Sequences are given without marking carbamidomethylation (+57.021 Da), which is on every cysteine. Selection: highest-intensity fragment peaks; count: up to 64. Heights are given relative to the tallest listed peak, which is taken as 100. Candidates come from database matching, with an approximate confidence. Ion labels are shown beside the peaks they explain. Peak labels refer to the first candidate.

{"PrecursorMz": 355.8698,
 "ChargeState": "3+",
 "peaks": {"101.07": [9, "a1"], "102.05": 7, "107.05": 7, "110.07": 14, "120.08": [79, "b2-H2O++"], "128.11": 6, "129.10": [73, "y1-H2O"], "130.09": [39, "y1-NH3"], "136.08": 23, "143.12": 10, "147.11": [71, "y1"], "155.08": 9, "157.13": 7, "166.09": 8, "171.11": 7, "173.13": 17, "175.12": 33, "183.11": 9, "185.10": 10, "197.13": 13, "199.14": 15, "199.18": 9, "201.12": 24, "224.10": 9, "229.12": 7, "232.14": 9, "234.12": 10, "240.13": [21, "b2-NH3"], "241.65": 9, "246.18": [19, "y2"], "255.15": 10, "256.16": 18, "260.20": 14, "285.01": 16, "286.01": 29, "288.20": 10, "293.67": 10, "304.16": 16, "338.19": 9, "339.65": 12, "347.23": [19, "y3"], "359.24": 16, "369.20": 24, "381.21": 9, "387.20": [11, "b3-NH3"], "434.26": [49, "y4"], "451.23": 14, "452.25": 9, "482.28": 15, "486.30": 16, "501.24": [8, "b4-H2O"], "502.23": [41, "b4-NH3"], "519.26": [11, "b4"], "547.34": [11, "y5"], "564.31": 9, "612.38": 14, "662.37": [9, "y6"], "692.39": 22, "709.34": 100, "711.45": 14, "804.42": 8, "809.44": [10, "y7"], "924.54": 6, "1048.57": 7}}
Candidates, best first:
  QKFDLSTVK | almost certain, 99%
Chemical formula: C48H80N12O15
Mass error: +0.9 ppm
Explained intensity: 41%
Residues whose order the peaks leave open: Q1-K2

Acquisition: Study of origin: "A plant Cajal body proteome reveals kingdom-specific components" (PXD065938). Source organism: Nicotiana benthamiana. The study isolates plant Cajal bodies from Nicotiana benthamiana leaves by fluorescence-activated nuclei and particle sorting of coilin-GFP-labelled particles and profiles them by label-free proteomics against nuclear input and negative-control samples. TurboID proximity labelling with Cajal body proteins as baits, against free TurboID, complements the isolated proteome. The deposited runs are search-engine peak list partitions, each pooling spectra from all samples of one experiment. The sample: material: leaf nuclear fractions and isolated Cajal bodies; extract: fluorescence-activated sorted nuclei and particles, crosslink reversed; method: label-free, Orbitrap Exploris 480, top20 HCD; pooled peak list. enzyme=trypsin. The software merged each recognised isotope cluster into one peak at charge 1.